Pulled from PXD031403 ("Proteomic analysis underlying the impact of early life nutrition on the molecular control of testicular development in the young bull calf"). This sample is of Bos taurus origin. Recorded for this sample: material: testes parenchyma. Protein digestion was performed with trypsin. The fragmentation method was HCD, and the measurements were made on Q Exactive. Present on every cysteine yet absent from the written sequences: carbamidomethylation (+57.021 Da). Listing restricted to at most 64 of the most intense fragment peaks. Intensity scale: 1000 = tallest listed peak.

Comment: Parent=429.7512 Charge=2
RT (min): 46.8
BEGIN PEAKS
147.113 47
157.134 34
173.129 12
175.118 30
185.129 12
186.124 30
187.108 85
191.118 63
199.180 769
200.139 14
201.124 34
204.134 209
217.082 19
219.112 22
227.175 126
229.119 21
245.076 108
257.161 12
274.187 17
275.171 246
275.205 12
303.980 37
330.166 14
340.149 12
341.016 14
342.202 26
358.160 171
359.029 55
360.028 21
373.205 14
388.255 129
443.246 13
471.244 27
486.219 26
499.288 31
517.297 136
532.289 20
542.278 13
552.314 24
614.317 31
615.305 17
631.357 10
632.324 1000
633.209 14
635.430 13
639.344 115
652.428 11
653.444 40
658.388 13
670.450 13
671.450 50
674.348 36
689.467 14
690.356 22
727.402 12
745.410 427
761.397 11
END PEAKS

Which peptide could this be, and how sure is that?
LLDELAGK
ID confidence: 99%
Competing matches: none

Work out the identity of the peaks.
632.32 (y6), 199.18 (a2), 745.41 (y7), 275.17 (y3), 204.13 (y2), 358.16 (internal LDE), 517.30 (y5), 388.26 (y4), 227.18 (b2), 245.08 (internal DE), 187.11 (y2-NH3), 147.11 (y1), 201.12 (internal LD-CO), 157.13 (internal LA-CO), 499.29 (y5-H2O), 614.32 (y6-H2O), 186.12 (y2-H2O), 471.24 (b4), 342.20 (b3), 229.12 (internal LD), 217.08 (internal DE-CO), 373.21 (y7²⁺), 443.25 (a4), 257.16 (y3-H2O), 727.40 (y7-H2O), 340.15 (internal LDE-H2O), 185.13 (internal LA)

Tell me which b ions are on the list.
b2, b3 and b4.

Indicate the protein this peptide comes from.
Laminin subunit beta-1 (LAMB1, F1MNT4), residues 1377 to 1384.

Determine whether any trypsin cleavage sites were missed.
Count: 0.

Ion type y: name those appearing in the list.
y1, y2, y3, y4, y5, y6 and y7.